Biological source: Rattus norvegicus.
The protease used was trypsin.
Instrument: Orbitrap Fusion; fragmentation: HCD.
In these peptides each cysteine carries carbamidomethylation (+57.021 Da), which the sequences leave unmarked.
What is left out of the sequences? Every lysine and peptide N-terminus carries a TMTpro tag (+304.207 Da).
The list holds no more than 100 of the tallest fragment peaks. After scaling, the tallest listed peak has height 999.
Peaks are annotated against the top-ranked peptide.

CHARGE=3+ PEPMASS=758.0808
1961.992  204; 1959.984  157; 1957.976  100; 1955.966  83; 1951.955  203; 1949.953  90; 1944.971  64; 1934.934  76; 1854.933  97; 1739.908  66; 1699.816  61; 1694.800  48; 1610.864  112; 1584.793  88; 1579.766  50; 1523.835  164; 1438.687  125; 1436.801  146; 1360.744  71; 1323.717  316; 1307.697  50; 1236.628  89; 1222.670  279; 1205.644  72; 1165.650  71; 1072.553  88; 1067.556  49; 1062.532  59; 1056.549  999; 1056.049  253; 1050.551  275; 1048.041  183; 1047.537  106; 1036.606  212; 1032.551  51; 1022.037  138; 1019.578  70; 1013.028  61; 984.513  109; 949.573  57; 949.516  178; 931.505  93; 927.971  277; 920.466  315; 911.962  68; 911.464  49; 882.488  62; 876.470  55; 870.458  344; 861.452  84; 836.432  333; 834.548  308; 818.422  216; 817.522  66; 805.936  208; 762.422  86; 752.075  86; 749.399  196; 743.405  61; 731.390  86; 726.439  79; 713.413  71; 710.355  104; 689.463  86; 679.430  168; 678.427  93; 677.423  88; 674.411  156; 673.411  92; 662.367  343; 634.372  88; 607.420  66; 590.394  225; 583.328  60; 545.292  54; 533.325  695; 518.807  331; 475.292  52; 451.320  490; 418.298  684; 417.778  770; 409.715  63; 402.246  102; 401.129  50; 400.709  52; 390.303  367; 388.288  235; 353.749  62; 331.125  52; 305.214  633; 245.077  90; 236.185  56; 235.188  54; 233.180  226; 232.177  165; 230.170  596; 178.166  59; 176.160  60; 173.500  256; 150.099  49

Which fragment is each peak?
451.32 [y1 +K], 607.42 [y2 +R], 353.75 [y3++ +V], 834.55 [y4 +Q], 417.78 [y4++], 949.57 [y5 +D], 475.29 [y5++], 1036.61 [y6 +S], 518.81 [y6++], 1165.65 [y7 +E], 583.33 [y7++], 1222.67 [y8 +G], 1323.72 [y9 +T], 1436.80 [y10 +L], 1523.84 [y11 +S], 762.42 [y11++], 1610.86 [y12 +S], 805.94 [y12++], 1739.91 [y13 +E], 870.46 [y13++], 1854.93 [y14 +D], 927.97 [y14++], 418.30 [b1 +I], 533.33 [b2 +D], 662.37 [b3 +E], 749.40 [b4 +S], 836.43 [b5 +S], 949.52 [b6 +L], 1236.63 [b9 +TGE], 1438.69 [b11 +SD], 911.46 [b14++ +QVR], 590.39 [y2-NH3], 689.46 [y3-NH3], 817.52 [y4-NH3], 1019.58 [y6-NH3], 1205.64 [y8-NH3], 861.45 [y13-H2O++], 731.39 [b4-H2O], 818.42 [b5-H2O], 931.51 [b6-H2O], 1032.55 [b7-H2O], 390.30 [a1], 634.37 [a3], 752.08 [precursor-H2O+++], 245.08 [internal DE], 331.13 [internal SDQ], 305.21 [intact tag], 911.96 [b14++ 13C]

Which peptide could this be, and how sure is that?
IDESSLTGESDQVRK 99%

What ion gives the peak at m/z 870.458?
m/z: 870.458 | Ion: y13++ | Description: the last 13 residues (ESSLTGESDQVRK), charge 2+

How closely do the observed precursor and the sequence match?
The theoretical m/z is 758.0807, which gives an error of +0.1 ppm.

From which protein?
Plasma membrane calcium-transporting ATPase 2 (Atp2b2, P11506), residues 236 to 250.

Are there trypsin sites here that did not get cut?
Missed after R14; count 1.